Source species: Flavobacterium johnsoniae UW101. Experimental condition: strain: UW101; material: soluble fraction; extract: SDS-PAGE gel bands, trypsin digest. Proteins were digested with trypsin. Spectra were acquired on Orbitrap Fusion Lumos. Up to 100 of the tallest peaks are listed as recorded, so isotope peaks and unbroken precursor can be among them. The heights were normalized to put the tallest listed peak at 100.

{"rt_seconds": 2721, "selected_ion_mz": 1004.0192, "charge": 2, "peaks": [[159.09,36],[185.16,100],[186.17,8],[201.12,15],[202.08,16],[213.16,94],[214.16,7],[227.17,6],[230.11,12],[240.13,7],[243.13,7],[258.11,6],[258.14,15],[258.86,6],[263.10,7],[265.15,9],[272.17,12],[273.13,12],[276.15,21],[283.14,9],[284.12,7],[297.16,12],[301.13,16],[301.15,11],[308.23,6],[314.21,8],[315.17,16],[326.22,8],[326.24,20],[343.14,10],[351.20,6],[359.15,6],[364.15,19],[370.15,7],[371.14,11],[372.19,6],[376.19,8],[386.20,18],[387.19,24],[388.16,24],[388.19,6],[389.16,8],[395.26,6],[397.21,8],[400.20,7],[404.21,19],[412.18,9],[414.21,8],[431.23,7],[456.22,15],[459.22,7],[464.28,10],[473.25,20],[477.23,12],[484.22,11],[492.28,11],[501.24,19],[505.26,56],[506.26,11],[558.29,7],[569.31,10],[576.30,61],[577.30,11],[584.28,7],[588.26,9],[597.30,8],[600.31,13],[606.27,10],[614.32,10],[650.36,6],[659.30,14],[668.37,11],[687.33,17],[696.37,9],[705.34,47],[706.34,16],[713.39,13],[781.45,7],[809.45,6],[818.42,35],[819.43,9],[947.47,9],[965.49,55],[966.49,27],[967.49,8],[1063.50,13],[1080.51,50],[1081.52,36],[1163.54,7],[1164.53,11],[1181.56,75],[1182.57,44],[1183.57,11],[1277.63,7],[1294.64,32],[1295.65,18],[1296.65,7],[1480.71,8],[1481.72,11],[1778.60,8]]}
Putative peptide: VILSNWITN[+0.9840]FIEATQEK (confidence 99%)
Elemental formula: C92H143N21O29; Theoretical neutral mass: 2006.0361 Da; Cleavages seen: 12 of 16; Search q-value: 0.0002; Protein: 3-methyl-2-oxobutanoate dehydrogenase (2-methylpropanoyl-transferring) (Fjoh_4512, A5FBA2); Protein positions: 422-438; Species: Flavobacterium johnsoniae; Precursor neutral mass: 2006.024 Da
Matched peaks: a2 = 185.16 | b2 = 213.16 | y10 = 1181.56 | y5 = 576.30 | y4 = 505.26 | y8 = 965.49 | y9 = 1080.51 | y6 = 705.34 | y10 iso1 = 1182.57 | Imm-W = 159.09 | y9 iso1 = 1081.52 | y7 = 818.42 | y11 = 1294.64 | y8 iso1 = 966.49 | y3-NH3 = 387.19 | internal-SNW = 388.16 | y2 = 276.15 | b3 = 326.24 | internal-TN[+0.9840]F = 364.15 | internal-LSNW = 501.24 | y3 = 404.21 | y3-H2O = 386.20 | y11 iso1 = 1295.65 | y6-H2O = 687.33 | internal-NW = 301.13 | internal-SN = 202.08 | internal-LSN = 315.17 | y6 iso1 = 706.34 | internal-LS = 201.12 | y2-H2O = 258.14 | b6 = 713.39 | internal-NW-CO = 273.13 | internal-ITN[+0.9840]F = 477.23 | internal-TQ = 230.11 | internal-LSN-H2O = 297.16 | y5 iso1 = 577.30 | y10 iso2 = 1183.57 | y10-NH3 = 1164.53 | y4 iso1 = 506.26 | internal-ATQ = 301.15 | y7 iso1 = 819.43 | b6-NH3 = 696.37 | internal-ATQ-H2O = 283.14 | y8-H2O = 947.47 | a2 iso1 = 186.17 | internal-SNW iso1 = 389.16 | y8 iso2 = 967.49 | internal-NWI = 414.21 | internal-ILS = 314.21 | internal-N[+0.9840]FI = 376.19 | b2 iso1 = 214.16 | internal-IE = 243.13 | internal-N[+0.9840]F = 263.10 | y11 iso2 = 1296.65 | y5-H2O = 558.29 | internal-SNW-H2O = 370.15 | b7-NH3 = 809.45 | b4-H2O = 395.26 | internal-IL = 227.17 | internal-TQE = 359.15 | y3-NH3 iso1 = 388.19 | b3-H2O = 308.23 | internal-QE = 258.11